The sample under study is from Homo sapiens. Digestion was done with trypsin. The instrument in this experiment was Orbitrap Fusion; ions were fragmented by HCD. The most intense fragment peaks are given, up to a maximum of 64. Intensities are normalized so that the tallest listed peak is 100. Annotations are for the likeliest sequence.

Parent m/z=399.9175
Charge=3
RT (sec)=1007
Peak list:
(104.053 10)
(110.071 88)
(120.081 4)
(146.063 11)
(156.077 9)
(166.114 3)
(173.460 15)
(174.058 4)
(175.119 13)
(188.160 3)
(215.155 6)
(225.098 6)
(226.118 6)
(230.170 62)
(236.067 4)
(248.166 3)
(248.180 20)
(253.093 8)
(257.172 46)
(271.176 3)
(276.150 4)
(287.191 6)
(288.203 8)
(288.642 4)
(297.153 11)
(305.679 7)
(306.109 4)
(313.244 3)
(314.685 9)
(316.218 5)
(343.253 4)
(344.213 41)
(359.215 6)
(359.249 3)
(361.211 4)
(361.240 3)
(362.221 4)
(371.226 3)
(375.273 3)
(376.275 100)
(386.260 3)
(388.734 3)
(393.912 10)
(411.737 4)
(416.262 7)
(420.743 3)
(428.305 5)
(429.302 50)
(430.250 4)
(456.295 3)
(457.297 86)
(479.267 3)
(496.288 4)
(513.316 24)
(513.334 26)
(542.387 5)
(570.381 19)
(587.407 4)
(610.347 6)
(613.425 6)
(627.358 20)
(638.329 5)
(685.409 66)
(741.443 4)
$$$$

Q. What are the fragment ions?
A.
y1 376.275
y2 513.334
y2^2+ 257.172
y3^2+ 314.685
y4 741.443
y4^2+ 371.226
b1 287.191
b2 344.213
b3 457.297
b4 570.381
b5 685.409
b6^2+ 411.737
y1-NH3 359.249
y3-H2O 610.347
y3-H2O^2+ 305.679
y4-H2O^2+ 362.221
a2 316.218
a3 429.302
a4 542.387
p-H2O^3+ 393.912
DH-CO internal 225.098
DH internal 253.093
H immonium 110.071
whole tag 230.170

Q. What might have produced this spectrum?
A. [+229.1629]-GGILDHK[+229.1629]
P(correct): 0.99